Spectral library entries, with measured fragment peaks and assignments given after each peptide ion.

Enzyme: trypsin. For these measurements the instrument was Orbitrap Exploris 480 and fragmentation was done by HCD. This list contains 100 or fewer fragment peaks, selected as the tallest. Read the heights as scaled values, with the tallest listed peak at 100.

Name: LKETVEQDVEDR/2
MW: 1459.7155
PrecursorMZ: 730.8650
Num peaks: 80
129.102 100
136.076 1
157.097 1
175.119 17 y1
195.112 1
197.165 3
213.123 1
225.159 3 b2-17
240.134 3 internal KE-18
242.186 29 b2
257.112 1
258.144 2 internal KE
268.129 1
286.139 7
290.145 9 y2
312.155 2
353.217 3 b3-18
359.191 1 internal KET
369.174 1
371.229 19 b3
387.187 6
409.220 2
419.187 5 y3
431.237 2
432.241 5
437.217 4
438.217 4
454.263 2 b4-18
455.258 1
458.257 2 internal KETV
468.244 1
472.276 4 b4
486.254 3
518.256 10 y4
543.348 3 a5
547.266 2
553.333 3 b5-18
554.330 1
556.286 2
557.289 4
571.342 9 b5
584.279 2
585.284 8
587.309 2
603.292 1
615.301 1
617.296 1
633.284 8 y5
665.822 2
667.407 1
674.322 14 y11^2
679.823 1
699.841 1
700.385 3 b6
713.378 8
713.859 1
714.347 1
721.857 8 precursor-18^2
722.357 8 precursor-17^2
744.317 2 y6-17
755.402 1
761.340 15 y6
828.443 1 b7
872.375 2 y7-18
887.441 1
890.383 40 y7
943.465 4 b8
989.452 19 y8
1042.547 2 b9
1073.479 1 y9-17
1090.499 37 y9
1171.589 2 b10
1172.589 3
1183.512 1
1201.533 8 y10-18
1203.523 1
1219.543 67 y10
1286.630 3
1287.597 1
1348.650 1
Probability correct: 99%

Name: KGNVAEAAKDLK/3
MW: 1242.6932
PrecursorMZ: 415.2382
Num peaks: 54
102.055 4 Imm-E
115.086 1
129.102 100 y1-18
130.088 4 y1-17
143.081 1
147.113 8 y1
157.097 12
184.108 2
187.071 1
194.649 2
198.123 2
209.092 5
225.134 1
226.119 7
242.186 2 y2-18
243.145 7
258.109 2
259.214 1
275.208 6
279.144 2
287.682 2 y5^2
296.173 2
297.156 2
314.184 6
323.198 2 y6^2
326.967 1
344.976 11
374.244 1
383.751 1
388.293 8
423.239 1 y8^2
443.226 4
458.191 1
470.272 3 b5
487.287 3
503.319 11 y4
514.263 3
516.311 1
517.300 1
535.799 3
544.309 14
574.358 10 y5
599.318 6 b6
645.390 8 y6
670.352 5 b7
700.324 4
710.348 1
756.417 2 y7-18
774.434 7 y7
809.457 1
813.408 2
827.455 1 y8-18
845.471 12 y8
856.416 2
Probability correct: 85%
Close rivals: KNGVAEAAKDLK [5%]; KGNVAEAADKLK [5%]

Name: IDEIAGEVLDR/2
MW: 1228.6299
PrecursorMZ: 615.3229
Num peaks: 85
101.071 1
102.055 5 Imm-E
110.071 1
120.080 1
129.066 2
129.102 2
136.076 2
147.113 1
157.133 3 internal IA-28
159.092 1
175.119 16 y1
183.113 4
185.129 4 internal IA
185.164 2 internal VL-28
187.071 1 internal GE
187.108 2
197.128 4
199.180 2
201.123 15 a2
204.134 3
213.158 1 internal VL
215.101 1
215.139 8 internal EI-28
217.082 2 internal DE-28
221.128 2
225.122 1 internal EI-18
229.118 42 b2
243.133 4 internal EI
245.076 14 internal DE
258.108 3 internal AGE
290.144 3 y2
296.160 1 internal EIA-18
300.154 2
312.155 2
314.168 1 internal EIA
315.160 1
317.219 1
328.186 1 internal VLD
330.166 5 a3
340.149 4 b3-18
343.159 1
357.178 1 internal AGEV
358.160 65 b3
370.675 2
384.176 2
386.204 2 y3-17
403.230 6 y3
407.228 1
425.238 5
427.219 2
429.198 12 internal DEIA
443.251 6 a4
456.241 1
471.241 6 b4
484.230 2
486.220 1
497.256 1
502.204 1
502.296 12 y4
514.291 2
542.281 2 b5
555.267 3
557.259 1
576.338 4
612.286 2
613.320 1
629.316 2
631.341 7 y5
677.383 6
688.361 67 y6
740.347 11
742.366 2 y7-17
759.399 100 y7
776.440 2
853.431 8
855.427 1
872.482 25 y8
874.475 1
891.481 8
918.449 1
983.516 1 y9-18
990.539 2
1001.526 20 y9
1067.536 1
1116.553 21 y10
Probability correct: 99%

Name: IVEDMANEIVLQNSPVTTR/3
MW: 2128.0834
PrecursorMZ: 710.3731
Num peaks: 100
101.071 4 Imm-Q
102.055 4 Imm-E
120.081 2
129.102 5
131.118 2
141.066 2
147.113 1
159.076 8
159.092 3
173.128 7
175.119 3 y1
183.149 11
185.165 23 a2
187.071 21
197.129 1
201.086 2
201.124 2
204.134 5
211.144 7
213.160 15 b2
215.138 2
216.097 1
242.150 5
243.108 2
244.093 2
255.134 2
256.093 36
274.103 46
276.166 2 y2
287.172 2 y5^2
297.191 2
314.171 2
315.129 1 internal ANE
323.171 2
324.155 6
333.176 2
341.180 13
342.168 2
351.164 2
357.176 2 internal NEI
358.210 3
359.193 11
369.176 24
377.213 6 y3
387.187 5
397.210 1
401.212 2
404.212 4
429.249 2
451.704 1
456.247 2 internal NEIV
457.230 3 b4
503.284 3
512.283 3
516.790 16
546.228 1
561.201 2
563.785 3
573.335 21 y5
579.310 1
588.269 2 b5
604.332 5
611.356 4
629.362 2
659.305 2 b6
660.370 12 y6
675.367 9
682.398 2
690.242 2
700.399 2
726.398 1
757.389 3 y7-17
773.353 4 b7
774.411 27 y7
781.354 1
789.307 2
801.423 3
803.318 2
811.436 2
822.436 24
829.445 5
884.413 3
885.432 7 y8-17
894.439 2 y16^2
902.442 27
904.459 2
935.519 8
959.505 2
980.514 2
993.502 2
998.501 5
1014.557 2
1015.539 22 y9
1032.572 100
1097.576 3 y10-17
1114.609 12 y10
1126.571 7
1145.654 2
1227.709 2 y11
1232.683 3
Probability correct: 90%

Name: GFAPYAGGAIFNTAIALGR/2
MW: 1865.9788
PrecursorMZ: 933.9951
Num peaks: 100
104.053 27
120.081 13 Imm-F
136.076 13 Imm-Y
175.119 15 y1
177.102 6 a2
183.149 23
191.085 7
201.069 8
205.097 13 b2
211.144 19
219.079 20
219.148 8
232.141 9 y2
233.128 16
246.090 15
247.144 7
261.123 18
276.134 8 b3
318.147 13
326.171 5
332.109 18
332.161 14
333.121 11
342.201 10
350.121 8
359.239 6
360.156 9
374.209 11
411.185 7
416.261 10 y4
419.140 7
429.198 6
431.230 8
436.168 8
461.239 10
464.163 17
488.286 10
489.199 5
506.264 6
517.240 8
546.265 6
558.219 11
576.232 11
579.290 8 a6
580.797 6
607.282 7 b6
615.239 17
617.324 19
630.325 6
633.248 19
682.342 7
685.362 7
686.354 6
700.334 8
702.852 18
716.398 11
718.343 19
728.325 11
746.338 47
796.430 16 y16^2
796.933 22 y16^2 M+1
803.427 56
810.923 12
811.415 13
815.473 8 y8
859.422 14
881.483 47
916.516 27
951.506 7
962.544 25 y9
990.455 6
1045.555 24
1051.589 29
1075.628 17 y10
1094.539 7
1096.606 13
1097.582 7
1146.655 8 y11
1152.580 6
1160.588 55
1164.681 8
1183.620 6
1200.624 15
1203.682 14 y12
1223.583 6
1247.633 19
1260.707 41 y13
1307.648 18
1315.663 11
1331.740 22 y14
1333.728 6
1346.696 7
1404.702 100
1410.699 17
1414.745 6
1426.767 7
1494.790 7 y15
1518.739 14
1591.851 9 y16
1592.859 11 y16 M+1
Probability correct: 99%

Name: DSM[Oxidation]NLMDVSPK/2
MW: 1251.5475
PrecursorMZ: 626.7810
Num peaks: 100
102.055 15
104.053 61 Imm-M
110.072 9
120.081 19
129.102 68 y1-18
130.087 8 y1-17
136.075 15
143.119 9
147.113 28 y1
171.113 11
175.071 19 a2
175.119 27
185.166 10
191.085 12
197.130 8
199.107 44
199.180 24
201.123 22
203.066 17 b2
215.138 72
218.149 16
223.109 8
226.156 9 y2-18
227.102 85
227.175 30
229.119 9
240.135 9
243.133 48
244.133 14
244.164 81 y2
258.146 9
262.084 13
286.142 9
294.181 15
316.099 9
326.171 27
326.247 8
331.197 71 y3
332.090 17 b3-18
350.102 13 b3
367.166 9
381.253 8
409.250 16
413.205 8
430.271 30 y4
464.142 15 b4
466.231 13
484.240 20
485.288 31
510.768 11
511.276 8
528.285 10
533.289 12
545.293 41 y5
545.953 15
563.258 15
576.812 100
577.228 9 b5
577.321 51
595.299 8
610.291 12
612.332 12
616.323 29
617.317 9
617.790 11
618.340 23
655.847 31
676.332 94 y6
692.331 18
705.381 58
715.398 8
731.344 34
732.364 8
733.398 19
763.324 20
769.902 23
780.418 9
781.403 24
789.414 35 y7
805.419 14
818.429 40
859.448 19
873.941 11
880.471 16
886.437 10 y8-17
895.479 9
903.460 58 y8
919.453 23
920.470 9
926.379 11
927.408 8
968.487 12
987.574 8
1009.527 15
1025.486 9
1050.488 10 y9
1055.572 27
1056.558 14
1148.510 9
1152.616 60
Probability correct: 99%